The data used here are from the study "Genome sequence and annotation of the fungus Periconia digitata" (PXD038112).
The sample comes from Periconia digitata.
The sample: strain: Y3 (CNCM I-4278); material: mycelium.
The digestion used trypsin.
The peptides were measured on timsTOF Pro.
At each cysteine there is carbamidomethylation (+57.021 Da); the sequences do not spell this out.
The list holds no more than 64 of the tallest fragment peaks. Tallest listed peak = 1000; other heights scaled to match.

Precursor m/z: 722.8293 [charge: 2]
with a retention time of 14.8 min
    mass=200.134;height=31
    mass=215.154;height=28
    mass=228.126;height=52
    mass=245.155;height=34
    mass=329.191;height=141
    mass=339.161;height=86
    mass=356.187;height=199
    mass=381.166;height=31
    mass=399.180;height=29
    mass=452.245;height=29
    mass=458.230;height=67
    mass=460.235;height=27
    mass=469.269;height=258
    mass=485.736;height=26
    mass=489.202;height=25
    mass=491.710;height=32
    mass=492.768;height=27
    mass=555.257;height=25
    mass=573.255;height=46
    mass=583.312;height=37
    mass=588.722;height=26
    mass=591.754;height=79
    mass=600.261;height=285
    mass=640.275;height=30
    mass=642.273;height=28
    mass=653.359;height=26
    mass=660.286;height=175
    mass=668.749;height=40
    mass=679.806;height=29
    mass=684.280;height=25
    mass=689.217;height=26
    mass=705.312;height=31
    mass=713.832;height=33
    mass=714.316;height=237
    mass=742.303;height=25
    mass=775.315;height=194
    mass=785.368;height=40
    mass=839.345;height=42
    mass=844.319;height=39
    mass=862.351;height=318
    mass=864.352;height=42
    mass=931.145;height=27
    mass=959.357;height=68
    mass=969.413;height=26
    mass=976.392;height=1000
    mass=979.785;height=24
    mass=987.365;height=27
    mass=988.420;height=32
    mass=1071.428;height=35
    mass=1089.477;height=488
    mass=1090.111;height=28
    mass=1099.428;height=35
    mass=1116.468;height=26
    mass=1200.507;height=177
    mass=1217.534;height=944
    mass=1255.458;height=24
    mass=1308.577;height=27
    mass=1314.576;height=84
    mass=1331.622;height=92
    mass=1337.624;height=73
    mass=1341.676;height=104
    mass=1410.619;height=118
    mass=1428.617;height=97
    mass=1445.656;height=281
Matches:
- NIQLNSDSDEPGR - 0.99
Theoretical neutral mass: 1443.6590 Da; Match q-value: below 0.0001; Protein match: Uncharacterized protein (PDIGIT_LOCUS8572, A0A9W4UGG6); Position in protein: 211-223; Measured neutral mass: 1443.644 Da
Identified fragments: y3 at 329.191, y4 at 458.230, y5 at 573.255, y6 at 660.286, y7 at 775.315, y8 at 862.351, y9 at 976.392, y10 at 1089.477, y11 at 1217.534, b3 at 356.187, b4 at 469.269, b5 at 583.312, b7 at 785.368, b10 at 1116.468, y5-H2O at 555.257, y6-H2O at 642.273, y8-H2O at 844.319, y9-NH3 at 959.357, y11-NH3 at 1200.507, y11-H2O 2+ at 600.261, b3-NH3 at 339.161, b4-NH3 at 452.245, b9-H2O at 969.413, b10-NH3 at 1099.428, a2 at 200.134, precursor-H2O 2+ at 713.832, precursor-NH3 2+ at 714.316